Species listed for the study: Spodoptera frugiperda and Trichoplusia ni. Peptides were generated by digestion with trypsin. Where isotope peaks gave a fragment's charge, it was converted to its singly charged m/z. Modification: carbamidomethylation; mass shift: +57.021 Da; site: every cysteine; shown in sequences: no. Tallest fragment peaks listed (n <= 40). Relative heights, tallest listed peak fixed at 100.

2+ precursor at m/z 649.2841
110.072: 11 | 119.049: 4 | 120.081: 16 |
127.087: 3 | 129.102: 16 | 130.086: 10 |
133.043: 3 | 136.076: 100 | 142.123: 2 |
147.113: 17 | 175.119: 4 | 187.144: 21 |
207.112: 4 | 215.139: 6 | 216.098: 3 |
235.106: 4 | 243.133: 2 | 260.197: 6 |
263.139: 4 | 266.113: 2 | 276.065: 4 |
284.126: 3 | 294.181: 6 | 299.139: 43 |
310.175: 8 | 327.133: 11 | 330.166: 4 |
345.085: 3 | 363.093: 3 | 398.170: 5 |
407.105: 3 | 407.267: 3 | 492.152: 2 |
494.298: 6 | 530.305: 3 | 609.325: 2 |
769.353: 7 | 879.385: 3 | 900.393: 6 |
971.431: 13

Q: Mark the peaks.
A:
- 136.08: imm. Y
- 299.14: a_2
- 147.11: y_1
- 120.08: imm. F
- 129.10: y_1-H2O
- 971.43: y_8
- 327.13: b_2
- 130.09: y_1-NH3
- 769.35: y_6
- 900.39: y_7
- 494.30: y_4
- 260.20: y_2
- 398.17: b_3
- 276.07: CD internal
- 207.11: YA-CO internal
- 235.11: YA internal
- 407.27: y_3
- 133.04: imm. C(cam)
- 407.11: MCD internal
- 609.33: y_5

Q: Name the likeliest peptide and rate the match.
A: YYAMCDSFIK
Certainty: very strong

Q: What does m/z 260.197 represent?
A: Ion y_2 is the peak at m/z 260.197: the last 2 residues (IK), charge 1+.